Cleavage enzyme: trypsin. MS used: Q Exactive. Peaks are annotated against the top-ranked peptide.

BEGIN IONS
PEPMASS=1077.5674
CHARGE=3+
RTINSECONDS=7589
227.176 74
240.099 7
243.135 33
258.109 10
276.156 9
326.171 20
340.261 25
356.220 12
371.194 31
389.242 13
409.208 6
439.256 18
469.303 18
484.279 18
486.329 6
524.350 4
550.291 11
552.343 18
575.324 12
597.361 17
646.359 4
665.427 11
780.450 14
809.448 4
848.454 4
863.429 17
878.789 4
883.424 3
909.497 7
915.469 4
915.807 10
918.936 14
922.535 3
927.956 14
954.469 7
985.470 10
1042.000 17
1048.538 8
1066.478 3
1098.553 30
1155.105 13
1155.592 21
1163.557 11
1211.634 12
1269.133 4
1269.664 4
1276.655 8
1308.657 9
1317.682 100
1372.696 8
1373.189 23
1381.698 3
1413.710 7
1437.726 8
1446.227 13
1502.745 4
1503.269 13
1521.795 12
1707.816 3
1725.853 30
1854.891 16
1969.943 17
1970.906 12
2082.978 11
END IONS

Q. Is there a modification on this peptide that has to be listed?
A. No, there is none to report.

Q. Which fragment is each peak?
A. y2 at 276.156 | y3 at 389.242 | y4 at 575.324 | y5 at 646.359 | y7 at 848.454 | y9 at 1048.538 | y10 at 1163.557 | y11 at 1276.655 | y12 at 1413.710 | y15 at 1725.853 | y15++ at 863.429 | y16 at 1854.891 | y16++ at 927.956 | y17 at 1969.943 | y17++ at 985.470 | y18 at 2082.978 | y18++ at 1042.000 | y19++ at 1098.553 | y20++ at 1155.105 | y21++ at 1211.634 | y22++ at 1269.133 | y23++ at 1317.682 | y24++ at 1381.698 | y25++ at 1446.227 | y26++ at 1502.745 | b2 at 227.176 | b3 at 340.261 | b4 at 469.303 | b5 at 597.361 | b7 at 809.448 | b8 at 922.535 | y15-H2O at 1707.816 | y16-H2O++ at 918.936 | y23-H2O++ at 1308.657 | y24-H2O++ at 1372.696 | y24-NH3++ at 1373.189 | y25-NH3++ at 1437.726 | internal-EQ-H2O at 240.099 | internal-LE at 243.135 | internal-EQ at 258.109 | internal-PDL at 326.171 | internal-LLE at 356.220 | internal-LEQ at 371.194 | internal-PDLL at 439.256 | internal-LLEQ at 484.279 | internal-PDLLL at 552.343 | internal-PDLLLL at 665.427

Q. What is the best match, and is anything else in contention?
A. LLLEQPDLLLLDEPTNHLDAETTAWLEK [confident, 99%]

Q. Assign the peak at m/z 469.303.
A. The ion b4 gives the peak at m/z 469.303; it corresponds to the first 4 residues (LLLE), charge 1+.

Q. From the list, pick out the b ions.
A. b2, b3, b4, b5, b7 and b8.

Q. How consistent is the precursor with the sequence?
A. The deviation from the calculated m/z of 1077.5659 is +1.4 ppm.